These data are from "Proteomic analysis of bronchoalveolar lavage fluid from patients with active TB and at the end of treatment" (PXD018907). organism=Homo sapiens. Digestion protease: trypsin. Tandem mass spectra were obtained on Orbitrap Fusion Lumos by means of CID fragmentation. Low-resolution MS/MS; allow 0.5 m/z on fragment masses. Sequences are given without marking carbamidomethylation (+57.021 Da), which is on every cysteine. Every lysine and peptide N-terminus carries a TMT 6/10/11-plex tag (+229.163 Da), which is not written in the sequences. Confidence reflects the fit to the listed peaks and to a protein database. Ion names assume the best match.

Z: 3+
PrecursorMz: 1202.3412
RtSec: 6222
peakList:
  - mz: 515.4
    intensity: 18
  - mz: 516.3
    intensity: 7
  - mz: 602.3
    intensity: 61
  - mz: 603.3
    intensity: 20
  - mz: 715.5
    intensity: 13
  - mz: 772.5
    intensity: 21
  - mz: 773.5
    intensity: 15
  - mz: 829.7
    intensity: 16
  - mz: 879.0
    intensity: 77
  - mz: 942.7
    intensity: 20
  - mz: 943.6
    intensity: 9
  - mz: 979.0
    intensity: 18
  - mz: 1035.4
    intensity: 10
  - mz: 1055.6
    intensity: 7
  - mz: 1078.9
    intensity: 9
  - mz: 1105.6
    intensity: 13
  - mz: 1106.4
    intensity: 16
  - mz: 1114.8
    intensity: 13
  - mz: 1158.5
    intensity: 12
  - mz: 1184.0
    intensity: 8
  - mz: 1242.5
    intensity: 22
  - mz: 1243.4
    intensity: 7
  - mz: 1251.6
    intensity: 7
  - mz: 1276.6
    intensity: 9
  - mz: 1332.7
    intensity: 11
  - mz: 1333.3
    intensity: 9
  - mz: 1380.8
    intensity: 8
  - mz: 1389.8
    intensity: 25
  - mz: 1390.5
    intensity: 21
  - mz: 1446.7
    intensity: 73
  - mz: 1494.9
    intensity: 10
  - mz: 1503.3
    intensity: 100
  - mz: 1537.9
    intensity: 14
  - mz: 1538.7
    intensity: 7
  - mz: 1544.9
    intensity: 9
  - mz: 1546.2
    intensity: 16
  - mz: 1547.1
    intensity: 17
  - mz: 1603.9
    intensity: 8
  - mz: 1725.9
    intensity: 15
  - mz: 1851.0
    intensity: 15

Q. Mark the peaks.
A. {"b3": 515.4, "b3 isotope": 516.3, "y3": 602.3, "y3 isotope": 603.3, "y4": 715.5, "b10++": 772.5, "b6": 829.7, "y6 or b7": 942.7, "b14++": 979.0, "b15++": 1035.4, "b8": 1055.6, "b16++": 1078.9, "y7 or b17-H2O++": 1105.6, "y20++ or b21++": 1332.7, "y24++": 1546.2, "y25++": 1603.9}

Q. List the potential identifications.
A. AVDQSVLLMKPDAELSASSVYNLLPEK, probability 0.99